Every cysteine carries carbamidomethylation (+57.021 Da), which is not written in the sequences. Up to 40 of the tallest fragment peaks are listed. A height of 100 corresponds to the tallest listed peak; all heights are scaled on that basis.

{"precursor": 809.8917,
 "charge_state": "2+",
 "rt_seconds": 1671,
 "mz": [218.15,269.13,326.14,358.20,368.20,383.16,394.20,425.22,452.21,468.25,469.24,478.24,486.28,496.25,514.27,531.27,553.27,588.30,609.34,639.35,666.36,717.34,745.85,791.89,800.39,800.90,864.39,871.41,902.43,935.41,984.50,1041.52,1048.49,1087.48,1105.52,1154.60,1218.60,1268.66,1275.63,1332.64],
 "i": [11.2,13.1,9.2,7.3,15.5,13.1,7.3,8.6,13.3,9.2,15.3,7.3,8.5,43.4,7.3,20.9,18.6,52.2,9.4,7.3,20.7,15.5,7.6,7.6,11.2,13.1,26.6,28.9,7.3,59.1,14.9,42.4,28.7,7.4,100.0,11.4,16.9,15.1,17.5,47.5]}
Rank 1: GAGTGGLGLAM[Oxidation]EGPSEAK
Probability: 99%
Other possibilities: nothing close
Modified residues: oxidation on M11; Molecular formula: C66H111N19O26S; Cleavages seen: 12 of 17
Peak annotations: 1105.52 is y11 | 935.41 is y9 | 588.30 is y6 | 1332.64 is y14 | 496.25 is b7-H2O | 1041.52 is y11-CH4SO | 871.41 is y9-CH4SO | 1048.49 is y10 | 864.39 is y8 | 531.27 is y5 | 666.36 is b9-H2O | 553.27 is y11++ | 1275.63 is y13 | 1218.60 is y12 | 717.34 is y7 | 984.50 is y10-CH4SO | 269.13 is b4-H2O | 383.16 is b6-H2O | 1154.60 is y12-CH4SO | 218.15 is y2 | 326.14 is b5-H2O | 745.85 is y16++ | 514.27 is b7 | 902.43 is b11

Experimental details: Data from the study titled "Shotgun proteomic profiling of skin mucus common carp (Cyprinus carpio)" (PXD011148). In terms of species, the sample is from Cyprinus carpio. Sample details: material: skin mucus; treatment: Ichthyophthirius multifiliis exposure by cohabitation; time: 1 day post-exposure; group: exposed 1 day. Proteins were cut into peptides with trypsin. The experiment used TripleTOF 5600 as its mass spectrometer.